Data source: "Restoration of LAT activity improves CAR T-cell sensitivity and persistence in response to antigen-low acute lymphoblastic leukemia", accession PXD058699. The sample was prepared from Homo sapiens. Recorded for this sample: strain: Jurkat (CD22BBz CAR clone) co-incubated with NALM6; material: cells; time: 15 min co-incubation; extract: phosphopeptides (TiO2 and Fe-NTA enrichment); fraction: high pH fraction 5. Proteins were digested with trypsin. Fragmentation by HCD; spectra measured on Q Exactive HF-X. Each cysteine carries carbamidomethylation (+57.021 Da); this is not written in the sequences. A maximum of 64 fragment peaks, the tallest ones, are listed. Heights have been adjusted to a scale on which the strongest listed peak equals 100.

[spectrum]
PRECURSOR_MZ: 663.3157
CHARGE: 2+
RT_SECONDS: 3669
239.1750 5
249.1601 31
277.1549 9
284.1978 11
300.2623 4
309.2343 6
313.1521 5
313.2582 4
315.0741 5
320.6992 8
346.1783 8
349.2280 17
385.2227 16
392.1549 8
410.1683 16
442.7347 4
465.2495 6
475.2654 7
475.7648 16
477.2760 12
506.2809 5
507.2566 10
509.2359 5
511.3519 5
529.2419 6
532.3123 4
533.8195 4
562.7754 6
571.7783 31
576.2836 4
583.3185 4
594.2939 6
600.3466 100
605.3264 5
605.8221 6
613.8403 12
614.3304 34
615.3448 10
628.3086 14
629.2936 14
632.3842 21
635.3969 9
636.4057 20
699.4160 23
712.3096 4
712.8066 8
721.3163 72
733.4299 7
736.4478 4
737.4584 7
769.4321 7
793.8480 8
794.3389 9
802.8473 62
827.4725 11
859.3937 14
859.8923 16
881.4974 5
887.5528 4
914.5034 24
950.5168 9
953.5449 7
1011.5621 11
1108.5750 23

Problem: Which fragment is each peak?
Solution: y5 600.3466; y6 699.4160; y7 827.4725; y8 914.5034; y9 1011.5621; y9++ 506.2809; b2 315.0741; y5-NH3 583.3185; b5-H3PO4 529.2419; b6-H3PO4 628.3086; precursor-H3PO4++ 614.3304; int. PSQ 313.1521

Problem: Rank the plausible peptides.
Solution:
1. FS[+79.9663]PSQVPVQTR, probability 0.99

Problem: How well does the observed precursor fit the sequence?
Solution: Calculation gives m/z 663.3161, hence an error of -0.6 ppm.